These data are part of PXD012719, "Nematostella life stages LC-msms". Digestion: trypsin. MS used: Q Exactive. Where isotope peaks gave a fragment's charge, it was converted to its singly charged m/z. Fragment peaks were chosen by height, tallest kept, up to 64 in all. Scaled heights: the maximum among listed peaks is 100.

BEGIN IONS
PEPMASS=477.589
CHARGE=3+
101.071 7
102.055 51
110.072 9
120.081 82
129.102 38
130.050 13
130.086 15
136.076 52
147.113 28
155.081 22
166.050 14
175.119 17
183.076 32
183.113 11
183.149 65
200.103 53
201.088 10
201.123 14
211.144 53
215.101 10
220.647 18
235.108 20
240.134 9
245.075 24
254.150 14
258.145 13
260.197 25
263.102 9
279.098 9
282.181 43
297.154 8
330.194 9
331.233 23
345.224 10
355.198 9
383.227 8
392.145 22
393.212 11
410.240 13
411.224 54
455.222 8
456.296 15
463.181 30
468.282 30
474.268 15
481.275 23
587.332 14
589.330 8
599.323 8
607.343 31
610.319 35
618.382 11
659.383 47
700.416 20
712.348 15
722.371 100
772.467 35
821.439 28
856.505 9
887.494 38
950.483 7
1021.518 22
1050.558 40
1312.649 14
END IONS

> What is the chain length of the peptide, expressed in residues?
Peptide length = 13 residues.

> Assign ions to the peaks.
147.11 (y1 +K), 260.20 (y2 +L), 331.23 (y3 +A), 607.34 (y5 +EF), 722.37 (y6 +D), 821.44 (y7 +V), 411.22 (y7^2), 950.48 (y8 +E), 1021.52 (y9 +A), 200.10 (b2 +AQ), 297.15 (b3 +P), 410.24 (b4 +L), 481.28 (b5 +A), 610.32 (b6 +E), 129.10 (y1-H2O), 130.09 (y1-NH3), 589.33 (y5-H2O), 183.08 (b2-NH3), 393.21 (b4-NH3), 282.18 (internal-PLA), 392.15 (internal-DEF), 463.18 (internal-DEFA), 101.07 (immonium Q), 102.06 (immonium E), 120.08 (immonium F)

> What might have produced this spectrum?
AQPLAEVDEFALK 0.99

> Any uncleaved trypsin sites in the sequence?
There are none.

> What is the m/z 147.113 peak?
The ion observed at m/z 147.113 is y1. It represents the last residue (K), charge 1+.

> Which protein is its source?
phosphoenolpyruvate mutase (NEMVEDRAFT_v1g189422, A7SG07), residues 116 to 128.

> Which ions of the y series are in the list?
y1, y2, y3, y5, y6, y7, y8 and y9.